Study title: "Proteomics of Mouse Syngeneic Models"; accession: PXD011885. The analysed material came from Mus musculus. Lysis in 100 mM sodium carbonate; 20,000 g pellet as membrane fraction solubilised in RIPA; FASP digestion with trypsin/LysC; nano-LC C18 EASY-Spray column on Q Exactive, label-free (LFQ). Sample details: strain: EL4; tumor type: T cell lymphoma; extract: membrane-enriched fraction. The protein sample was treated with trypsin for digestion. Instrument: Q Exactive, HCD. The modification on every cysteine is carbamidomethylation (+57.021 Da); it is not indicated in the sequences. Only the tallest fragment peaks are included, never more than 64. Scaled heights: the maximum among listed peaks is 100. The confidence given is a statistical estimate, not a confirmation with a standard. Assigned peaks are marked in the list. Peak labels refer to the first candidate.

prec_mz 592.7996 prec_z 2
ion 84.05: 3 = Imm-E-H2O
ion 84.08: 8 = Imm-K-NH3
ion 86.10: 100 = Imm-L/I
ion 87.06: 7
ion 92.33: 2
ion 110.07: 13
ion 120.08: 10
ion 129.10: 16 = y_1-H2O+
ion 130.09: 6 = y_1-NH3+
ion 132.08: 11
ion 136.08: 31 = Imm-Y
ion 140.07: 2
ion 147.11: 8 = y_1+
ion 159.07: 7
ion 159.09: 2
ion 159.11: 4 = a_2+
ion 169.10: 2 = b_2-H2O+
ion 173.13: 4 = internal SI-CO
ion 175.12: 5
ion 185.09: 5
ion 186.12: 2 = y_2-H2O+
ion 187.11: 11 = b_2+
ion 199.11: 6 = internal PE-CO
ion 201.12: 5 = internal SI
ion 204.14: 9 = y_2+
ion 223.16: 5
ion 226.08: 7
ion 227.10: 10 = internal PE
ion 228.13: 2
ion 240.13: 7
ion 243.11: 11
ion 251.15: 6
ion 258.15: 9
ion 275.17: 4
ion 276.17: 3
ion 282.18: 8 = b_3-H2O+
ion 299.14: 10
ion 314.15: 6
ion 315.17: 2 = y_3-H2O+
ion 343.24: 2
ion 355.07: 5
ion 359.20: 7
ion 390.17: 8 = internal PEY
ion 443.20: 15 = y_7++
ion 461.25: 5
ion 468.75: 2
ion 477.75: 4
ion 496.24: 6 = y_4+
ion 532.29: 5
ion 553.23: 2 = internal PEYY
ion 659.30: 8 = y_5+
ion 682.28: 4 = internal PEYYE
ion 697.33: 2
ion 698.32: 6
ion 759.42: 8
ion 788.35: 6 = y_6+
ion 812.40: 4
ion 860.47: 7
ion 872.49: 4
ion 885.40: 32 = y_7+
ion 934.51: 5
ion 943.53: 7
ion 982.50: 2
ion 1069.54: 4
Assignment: VSIPEYYEGK, near certain
Mass error: +7.2 ppm
Bonds covered: 7 of 9
Protein match: Fatty acyl-CoA reductase 1 (Far1, Q922J9)
Residues: 2-11
Organism: Mus musculus